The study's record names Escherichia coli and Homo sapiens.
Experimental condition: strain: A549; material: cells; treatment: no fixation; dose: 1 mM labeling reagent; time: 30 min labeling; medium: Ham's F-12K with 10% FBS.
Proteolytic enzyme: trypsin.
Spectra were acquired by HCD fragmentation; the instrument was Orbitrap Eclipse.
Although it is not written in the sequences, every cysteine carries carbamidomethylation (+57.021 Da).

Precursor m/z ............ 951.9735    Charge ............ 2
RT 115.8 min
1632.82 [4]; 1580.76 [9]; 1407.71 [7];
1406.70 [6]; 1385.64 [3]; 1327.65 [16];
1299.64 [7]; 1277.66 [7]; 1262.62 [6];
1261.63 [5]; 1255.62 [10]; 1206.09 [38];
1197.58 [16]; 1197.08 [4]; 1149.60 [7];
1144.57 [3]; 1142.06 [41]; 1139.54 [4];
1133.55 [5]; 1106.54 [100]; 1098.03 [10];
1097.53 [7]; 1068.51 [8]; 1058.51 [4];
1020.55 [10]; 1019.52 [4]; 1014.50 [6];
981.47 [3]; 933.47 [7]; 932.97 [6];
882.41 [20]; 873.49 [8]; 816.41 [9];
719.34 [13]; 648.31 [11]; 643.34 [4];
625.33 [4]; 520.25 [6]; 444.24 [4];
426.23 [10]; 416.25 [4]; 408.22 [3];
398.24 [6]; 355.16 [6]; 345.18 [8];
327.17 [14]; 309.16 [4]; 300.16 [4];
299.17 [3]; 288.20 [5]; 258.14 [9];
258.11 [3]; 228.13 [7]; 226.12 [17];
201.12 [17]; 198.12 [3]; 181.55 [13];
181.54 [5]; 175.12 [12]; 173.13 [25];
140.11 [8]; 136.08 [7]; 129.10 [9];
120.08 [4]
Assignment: AAEPQEQEFGK[Propionyl]SAWIR - 30% or anything else - 70%
Precursor neutral mass: 1901.932 Da
Fragment assignments:
m/z 120.08: immonium F
m/z 175.12: y1
m/z 288.20: y2
m/z 816.41: y13^2+
m/z 873.49: y7
m/z 1020.55: y8
m/z 1149.60: y9
m/z 1277.66: y10
m/z 1406.70: y11
m/z 1407.71: y11 isotope